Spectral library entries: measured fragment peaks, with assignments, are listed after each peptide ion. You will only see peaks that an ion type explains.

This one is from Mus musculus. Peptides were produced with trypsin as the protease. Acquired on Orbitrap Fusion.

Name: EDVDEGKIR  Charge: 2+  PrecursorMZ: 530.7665
102.055 26 a1
175.119 12 y1
187.108 6 int DV-CO
215.103 7 int DV
217.082 29 a2
245.077 66 b2
316.151 3 a3
326.136 2 b3-H2O
330.131 2 int DVD
344.146 8 b3
441.164 2 b4-H2O
459.174 14 b4
584.353 1 y5-H2O
585.342 1 y5-NH3
602.364 51 y5
699.374 5 y6-H2O
700.367 3 y6-NH3
717.391 100 y6
798.446 2 y7-H2O
816.459 41 y7
913.480 2 y8-H2O
931.485 16 y8
Confidence in the match: confident, 99%